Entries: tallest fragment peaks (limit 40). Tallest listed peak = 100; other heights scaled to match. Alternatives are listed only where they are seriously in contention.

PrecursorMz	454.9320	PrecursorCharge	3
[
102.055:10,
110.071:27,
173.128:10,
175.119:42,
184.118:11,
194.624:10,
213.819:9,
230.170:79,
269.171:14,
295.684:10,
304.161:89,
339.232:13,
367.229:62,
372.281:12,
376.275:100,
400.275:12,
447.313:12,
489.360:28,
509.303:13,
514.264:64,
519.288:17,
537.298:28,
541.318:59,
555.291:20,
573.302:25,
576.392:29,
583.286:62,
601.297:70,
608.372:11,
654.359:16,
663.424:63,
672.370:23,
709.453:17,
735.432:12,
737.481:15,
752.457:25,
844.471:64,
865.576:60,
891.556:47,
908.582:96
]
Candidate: [TMT6plex]-HM[Oxidation]SVSSIK[TMT6plex]
Probability correct: 99%
Not ruled out: none
Modified residues: a TMT 6/10/11-plex tag on the N-terminus, oxidation on M2 and a TMT 6/10/11-plex tag on K8
Molecular formula: C53[13C]8H105N13[15N]2O17S
Calculated monoisotopic mass: 1361.7743 Da
Precursor error: -0.1 ppm
Backbone bonds with an ion: 7 of 7
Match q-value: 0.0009
Protein match: Replication protein A 32 kDa subunit (RPA2, P15927)
Location: 236-243
Measured neutral mass: 1361.774 Da
Fragment ions:
376.275	y(1)
230.170	cleaved tag
601.297	b(3)
514.264	b(2)
663.424	y(4)
583.286	b(3)-H2O
367.229	b(1)
576.392	y(3)
489.360	y(2)
537.298	b(3)-CH4SO
110.071	immonium H
573.302	a(3)
339.232	a(1)
184.118	b(1)(2+)

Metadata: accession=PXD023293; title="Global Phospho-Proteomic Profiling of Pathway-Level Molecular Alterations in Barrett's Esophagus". Sample organism: Homo sapiens. Experimental condition: material: esophageal biopsy; multiplexed: Barrett's esophagus, paired adjacent normal and non-Barrett's control biopsies. Protein cleavage by trypsin. Source instrument: Q Exactive HF-X. Multiply charged fragments may be listed at their singly charged m/z, since the data were charge-deconvoluted.